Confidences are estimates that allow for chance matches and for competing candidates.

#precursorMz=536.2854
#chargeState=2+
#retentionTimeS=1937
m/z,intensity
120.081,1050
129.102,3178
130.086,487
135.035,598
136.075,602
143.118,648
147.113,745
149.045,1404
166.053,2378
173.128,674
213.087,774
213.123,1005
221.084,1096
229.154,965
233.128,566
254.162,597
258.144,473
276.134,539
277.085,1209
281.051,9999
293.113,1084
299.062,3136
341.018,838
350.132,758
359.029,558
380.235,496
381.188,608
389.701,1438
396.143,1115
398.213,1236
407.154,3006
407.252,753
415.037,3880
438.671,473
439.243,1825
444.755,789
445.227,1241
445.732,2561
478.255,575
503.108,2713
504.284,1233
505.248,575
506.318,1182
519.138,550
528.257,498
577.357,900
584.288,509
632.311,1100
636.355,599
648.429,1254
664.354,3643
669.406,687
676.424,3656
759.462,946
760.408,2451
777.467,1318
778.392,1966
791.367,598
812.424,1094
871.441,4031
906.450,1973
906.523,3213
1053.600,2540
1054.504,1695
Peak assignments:
* 166.053 = y1+
* 277.085 = y2-H2O+
* 380.235 = b7-H2O++
* 396.143 = y3+
* 407.252 = b3+
* 444.755 = b8-H2O++
* 504.284 = parent-CH4SO++
* 506.318 = b4+
* 577.357 = b5+
* 648.429 = a6+
* 676.424 = b6+
* 759.462 = b7-H2O+
* 777.467 = b7+
* 906.523 = b8+
Candidates:
1) RIHVAVTEM[Oxidation]: 0.99
Modified residues: oxidation on M9
Formula: C45H78N14O14S
Monoisotopic mass: 1070.5543 Da
Bonds covered: 6 of 8
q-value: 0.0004
Protein match: ARF GTPase-activating protein GIT2 (GIT2, Q14161)
Location: 675-683
Organism: Homo sapiens

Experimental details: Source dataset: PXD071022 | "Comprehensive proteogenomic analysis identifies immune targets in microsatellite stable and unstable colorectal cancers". The analysed material came from Homo sapiens. The sample: material: primary tumor tissue (colon); clinical group: colorectal adenocarcinoma; extract: HLA class I peptides (W6/32 immunoprecipitation). Sample preparation did not include digestion with a protease. The mass spectrometer was Orbitrap Ascend.